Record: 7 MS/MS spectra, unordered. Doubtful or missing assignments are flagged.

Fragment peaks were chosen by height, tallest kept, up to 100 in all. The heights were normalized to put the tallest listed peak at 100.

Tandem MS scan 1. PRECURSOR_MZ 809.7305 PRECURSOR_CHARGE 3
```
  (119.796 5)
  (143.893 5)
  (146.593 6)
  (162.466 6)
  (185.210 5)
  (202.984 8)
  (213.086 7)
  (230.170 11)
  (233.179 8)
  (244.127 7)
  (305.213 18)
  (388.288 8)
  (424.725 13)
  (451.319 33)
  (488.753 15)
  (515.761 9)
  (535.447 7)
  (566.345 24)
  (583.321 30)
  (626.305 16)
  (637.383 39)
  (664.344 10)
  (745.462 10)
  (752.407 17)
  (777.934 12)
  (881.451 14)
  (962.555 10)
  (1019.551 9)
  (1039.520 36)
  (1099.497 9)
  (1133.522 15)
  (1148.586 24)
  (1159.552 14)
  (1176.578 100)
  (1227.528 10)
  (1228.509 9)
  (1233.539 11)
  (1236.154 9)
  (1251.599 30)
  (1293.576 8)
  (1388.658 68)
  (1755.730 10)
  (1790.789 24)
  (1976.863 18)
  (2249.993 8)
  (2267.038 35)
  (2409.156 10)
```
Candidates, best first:
1) (tmtpro)-Q(deam)REEQAEPDGTEDADK(tmtpro) (95%)
Ions assigned:
- 213.086: int(PD)
- 305.213: cleaved tag
- 424.725: b4^2+
- 451.319: y1
- 488.753: b5^2+
- 515.761: b6-NH3^2+
- 566.345: y2
- 626.305: y9^2+
- 637.383: y3
- 752.407: y4
- 881.451: y5
- 1039.520: y7
- 1148.586: a7
- 1159.552: b7-NH3
- 1176.578: b7
- 1251.599: y9
- 1388.658: b9
- 1790.789: b13
- 1976.863: b15

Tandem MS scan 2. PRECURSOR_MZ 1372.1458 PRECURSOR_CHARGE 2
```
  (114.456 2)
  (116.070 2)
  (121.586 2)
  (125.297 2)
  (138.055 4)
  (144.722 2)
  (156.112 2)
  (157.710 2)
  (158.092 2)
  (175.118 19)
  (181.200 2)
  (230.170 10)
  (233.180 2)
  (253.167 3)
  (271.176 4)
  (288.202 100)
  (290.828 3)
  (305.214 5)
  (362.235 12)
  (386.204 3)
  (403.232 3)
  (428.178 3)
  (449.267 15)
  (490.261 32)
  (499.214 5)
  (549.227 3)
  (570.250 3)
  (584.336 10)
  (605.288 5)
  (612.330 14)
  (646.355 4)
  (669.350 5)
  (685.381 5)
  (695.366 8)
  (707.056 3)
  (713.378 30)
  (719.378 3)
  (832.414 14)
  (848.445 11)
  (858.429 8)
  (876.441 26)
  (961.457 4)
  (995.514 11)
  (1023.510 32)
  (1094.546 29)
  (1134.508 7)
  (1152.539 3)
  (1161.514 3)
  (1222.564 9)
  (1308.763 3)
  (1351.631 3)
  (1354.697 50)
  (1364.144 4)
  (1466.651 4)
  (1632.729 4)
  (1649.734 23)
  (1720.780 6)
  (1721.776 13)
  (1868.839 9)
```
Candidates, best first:
1) (tmtpro)-GSYTYFAPSNEAW(kyn)ENLDSDIR (90%)
Ions assigned:
- 158.092: y1-NH3
- 175.118: y1
- 271.176: y2-NH3
- 288.202: y2
- 305.214: cleaved tag
- 362.235: b1
- 386.204: y3-NH3
- 403.232: y3
- 428.178: int(YTY)
- 449.267: b2
- 490.261: y4
- 499.214: int(PSNEA)
- 584.336: a3
- 605.288: y5
- 612.330: b3
- 685.381: a4
- 695.366: b4-H2O
- 713.378: b4
- 832.414: y7
- 848.445: a5
- 858.429: b5-H2O
- 876.441: b5
- 961.457: y8
- 995.514: a6
- 1023.510: b6
- 1094.546: b7
- 1134.508: y9-NH3
- 1222.564: y10
- 1649.734: y14
- 1720.780: y15

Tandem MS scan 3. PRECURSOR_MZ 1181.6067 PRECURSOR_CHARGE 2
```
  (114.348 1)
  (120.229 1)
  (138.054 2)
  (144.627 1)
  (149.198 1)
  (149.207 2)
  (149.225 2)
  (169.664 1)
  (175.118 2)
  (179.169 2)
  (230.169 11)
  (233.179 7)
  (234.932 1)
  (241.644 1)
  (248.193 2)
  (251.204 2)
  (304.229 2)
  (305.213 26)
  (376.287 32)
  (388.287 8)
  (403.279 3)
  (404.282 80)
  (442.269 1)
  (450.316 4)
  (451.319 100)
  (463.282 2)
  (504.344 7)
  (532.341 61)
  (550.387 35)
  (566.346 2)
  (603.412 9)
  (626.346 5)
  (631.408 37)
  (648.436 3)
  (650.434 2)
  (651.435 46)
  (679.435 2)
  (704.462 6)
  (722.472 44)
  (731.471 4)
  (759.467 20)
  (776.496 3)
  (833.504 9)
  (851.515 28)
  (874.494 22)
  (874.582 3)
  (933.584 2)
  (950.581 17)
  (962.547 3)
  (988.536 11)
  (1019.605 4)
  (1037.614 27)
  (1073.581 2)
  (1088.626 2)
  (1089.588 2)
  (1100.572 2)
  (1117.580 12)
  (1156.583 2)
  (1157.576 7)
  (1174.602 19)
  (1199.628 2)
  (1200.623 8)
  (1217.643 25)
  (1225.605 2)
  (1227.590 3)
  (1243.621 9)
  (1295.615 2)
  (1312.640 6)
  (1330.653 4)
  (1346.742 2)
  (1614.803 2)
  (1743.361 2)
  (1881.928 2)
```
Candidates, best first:
1) [+304.2071]-VQVQDNEGC[+45.9877]SVEATVK[+304.2071] picked at isotope +2 (90%)
Ions assigned:
- 305.213: cleaved tag
- 376.287: a1
- 404.282: b1
- 451.319: y1
- 504.344: a2
- 532.341: b2
- 550.387: y2
- 603.412: a3
- 631.408: b3
- 651.435: y3
- 704.462: y4-H2O
- 722.472: y4
- 731.471: a4
- 759.467: b4
- 833.504: y5-H2O
- 851.515: y5
- 874.494: b5
- 950.581: y6
- 988.536: b6
- 1019.605: y7-H2O
- 1037.614: y7
- 1089.588: a7
- 1117.580: b7
- 1156.583: b8-H2O
- 1157.576: b8-NH3
- 1174.602: b8
- 1243.621: y9

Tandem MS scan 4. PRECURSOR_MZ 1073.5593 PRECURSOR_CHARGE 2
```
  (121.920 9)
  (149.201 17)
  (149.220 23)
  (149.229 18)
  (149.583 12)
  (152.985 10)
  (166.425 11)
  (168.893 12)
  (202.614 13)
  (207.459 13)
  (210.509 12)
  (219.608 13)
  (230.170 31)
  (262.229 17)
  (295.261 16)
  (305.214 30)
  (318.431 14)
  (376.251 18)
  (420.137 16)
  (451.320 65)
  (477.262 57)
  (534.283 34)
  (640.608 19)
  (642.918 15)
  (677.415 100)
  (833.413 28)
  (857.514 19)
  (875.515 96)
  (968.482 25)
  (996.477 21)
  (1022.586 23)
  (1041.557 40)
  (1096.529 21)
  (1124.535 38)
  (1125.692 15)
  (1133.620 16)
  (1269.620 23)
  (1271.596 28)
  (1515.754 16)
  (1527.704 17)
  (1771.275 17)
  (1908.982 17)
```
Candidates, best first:
1) (tmtpro)-GDGPW(ox)YQFPTPEK(tmtpro) (40%)
2) (tmtpro)-GDGP(ox)WYQFPTPEK(tmtpro) (35%)
Ions assigned, taking the likeliest candidate:
- 305.214: cleaved tag
- 451.320: y1
- 477.262: b2
- 534.283: b3
- 677.415: y3
- 833.413: b5
- 857.514: y5-H2O
- 875.515: y5
- 968.482: a6
- 996.477: b6
- 1022.586: y6
- 1124.535: b7
- 1133.620: y7-NH3
- 1271.596: b8
- 1515.754: y9

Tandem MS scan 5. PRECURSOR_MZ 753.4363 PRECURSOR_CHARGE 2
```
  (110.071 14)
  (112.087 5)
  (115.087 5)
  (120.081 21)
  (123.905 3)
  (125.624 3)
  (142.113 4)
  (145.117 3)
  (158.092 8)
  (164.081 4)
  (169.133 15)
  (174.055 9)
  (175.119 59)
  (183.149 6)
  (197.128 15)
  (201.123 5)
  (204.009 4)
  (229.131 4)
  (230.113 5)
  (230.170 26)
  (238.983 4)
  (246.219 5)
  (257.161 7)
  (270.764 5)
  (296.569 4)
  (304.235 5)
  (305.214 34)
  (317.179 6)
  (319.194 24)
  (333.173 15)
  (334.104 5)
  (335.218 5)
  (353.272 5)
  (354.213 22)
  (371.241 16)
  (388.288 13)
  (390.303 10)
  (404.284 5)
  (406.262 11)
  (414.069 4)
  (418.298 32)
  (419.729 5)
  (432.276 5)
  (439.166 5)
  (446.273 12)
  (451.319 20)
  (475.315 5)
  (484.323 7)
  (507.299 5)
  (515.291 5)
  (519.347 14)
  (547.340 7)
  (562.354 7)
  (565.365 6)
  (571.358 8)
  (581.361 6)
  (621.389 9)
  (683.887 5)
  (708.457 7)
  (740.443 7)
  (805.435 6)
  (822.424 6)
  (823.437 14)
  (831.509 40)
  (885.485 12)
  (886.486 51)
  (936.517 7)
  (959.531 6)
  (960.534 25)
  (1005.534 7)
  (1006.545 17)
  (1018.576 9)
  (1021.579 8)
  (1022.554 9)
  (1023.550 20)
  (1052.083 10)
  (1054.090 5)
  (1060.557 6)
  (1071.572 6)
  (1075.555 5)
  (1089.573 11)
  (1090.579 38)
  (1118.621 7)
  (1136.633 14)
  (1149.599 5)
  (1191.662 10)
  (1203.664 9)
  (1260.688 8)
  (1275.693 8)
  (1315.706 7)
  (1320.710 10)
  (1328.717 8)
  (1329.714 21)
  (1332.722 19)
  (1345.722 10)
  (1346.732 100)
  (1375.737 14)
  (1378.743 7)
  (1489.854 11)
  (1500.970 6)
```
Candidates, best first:
1) (tmtpro)-LEGW(diox)LSLPVR (90%)
Ions assigned:
- 112.087: Imm-R-NH3
- 158.092: y1-NH3
- 175.119: y1
- 257.161: y2-NH3
- 305.214: cleaved tag
- 354.213: y3-NH3
- 371.241: y3
- 390.303: a1
- 418.298: b1
- 484.323: y4
- 519.347: a2
- 547.340: b2
- 571.358: y5
- 822.424: b4
- 885.485: y7-NH3
- 959.531: y8
- 1022.554: b6

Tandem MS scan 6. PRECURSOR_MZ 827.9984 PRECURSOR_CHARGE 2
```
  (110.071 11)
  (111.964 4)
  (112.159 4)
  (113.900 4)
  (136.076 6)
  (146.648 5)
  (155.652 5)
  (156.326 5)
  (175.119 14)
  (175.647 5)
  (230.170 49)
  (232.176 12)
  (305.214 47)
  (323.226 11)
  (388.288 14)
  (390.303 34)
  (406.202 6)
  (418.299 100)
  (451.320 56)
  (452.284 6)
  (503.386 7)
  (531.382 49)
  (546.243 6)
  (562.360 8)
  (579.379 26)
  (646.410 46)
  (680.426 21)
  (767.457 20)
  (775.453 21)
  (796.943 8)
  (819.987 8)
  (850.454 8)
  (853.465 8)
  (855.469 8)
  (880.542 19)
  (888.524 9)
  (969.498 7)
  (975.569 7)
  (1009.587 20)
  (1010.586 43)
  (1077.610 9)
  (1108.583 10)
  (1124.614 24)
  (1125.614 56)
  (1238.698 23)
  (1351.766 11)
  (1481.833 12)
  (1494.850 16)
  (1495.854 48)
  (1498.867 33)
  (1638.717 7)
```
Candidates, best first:
1) (tmtpro)-LIN(deam)ELSTQK(tmtpro) (99%)
Ions assigned:
- 305.214: cleaved tag
- 390.303: a1
- 418.299: b1
- 451.320: y1
- 503.386: a2
- 531.382: b2
- 579.379: y2
- 646.410: b3
- 680.426: y3
- 767.457: y4
- 775.453: b4
- 880.542: y5
- 975.569: b6
- 1009.587: y6
- 1124.614: y7

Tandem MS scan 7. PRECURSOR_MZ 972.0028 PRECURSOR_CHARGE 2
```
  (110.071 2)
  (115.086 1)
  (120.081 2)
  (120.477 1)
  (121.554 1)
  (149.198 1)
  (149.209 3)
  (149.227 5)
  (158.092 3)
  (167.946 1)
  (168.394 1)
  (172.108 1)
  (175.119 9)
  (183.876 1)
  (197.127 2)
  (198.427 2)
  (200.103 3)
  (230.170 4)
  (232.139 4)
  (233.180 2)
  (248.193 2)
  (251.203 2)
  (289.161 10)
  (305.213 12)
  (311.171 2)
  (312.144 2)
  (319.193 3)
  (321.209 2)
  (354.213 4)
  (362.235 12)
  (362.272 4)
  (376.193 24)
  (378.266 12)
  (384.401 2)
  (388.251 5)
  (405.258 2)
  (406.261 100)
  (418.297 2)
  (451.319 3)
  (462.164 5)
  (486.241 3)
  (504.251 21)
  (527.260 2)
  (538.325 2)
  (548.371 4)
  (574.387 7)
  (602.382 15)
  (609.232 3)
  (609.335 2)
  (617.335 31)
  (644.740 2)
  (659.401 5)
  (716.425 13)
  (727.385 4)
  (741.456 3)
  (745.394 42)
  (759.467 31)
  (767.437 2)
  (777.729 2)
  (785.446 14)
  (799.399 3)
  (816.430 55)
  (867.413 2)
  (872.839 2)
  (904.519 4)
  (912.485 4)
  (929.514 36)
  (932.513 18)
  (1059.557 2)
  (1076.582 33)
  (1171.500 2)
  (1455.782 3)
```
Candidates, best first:
1) [+304.2071]-TPVGGC[+45.9877]FLAQLQSGGR picked at isotope +2 (90%)
Ions assigned:
- 120.081: Imm-F
- 158.092: y1-NH3
- 172.108: int(AQ-CO)
- 175.119: y1
- 197.127: int(PV)
- 200.103: int(AQ)
- 232.139: y2
- 289.161: y3
- 305.213: cleaved tag
- 311.171: int(PVGG)
- 376.193: y4
- 378.266: a1
- 406.261: b1
- 486.241: y5-H2O
- 504.251: y5
- 574.387: a3
- 602.382: b3
- 617.335: y6
- 659.401: b4
- 716.425: b5
- 727.385: y7-H2O
- 745.394: y7
- 799.399: y8-NH3
- 816.430: y8
- 912.485: y9-NH3
- 929.514: y9
- 1059.557: y10-NH3
- 1076.582: y10

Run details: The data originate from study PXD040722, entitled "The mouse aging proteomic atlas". Organism of origin: Mus musculus. Proteomic atlas of aging across eight mouse tissues (aorta, brain, heart, kidney, liver, lung, gastrocnemius muscle, abdominal skin) from male mice aged 6, 15, 24 and 30 months, with 4 biological replicates per age. Whole-tissue lysates and, for five tissues, a low-soluble protein-enriched fraction were analysed with TMT16plex labelling, so each multiplexed run combines all ages. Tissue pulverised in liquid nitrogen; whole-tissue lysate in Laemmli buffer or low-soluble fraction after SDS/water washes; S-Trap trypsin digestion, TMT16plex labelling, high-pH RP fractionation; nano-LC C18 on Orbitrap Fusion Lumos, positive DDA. Enzyme used for proteolysis: trypsin. Spectra from Orbitrap Fusion Lumos.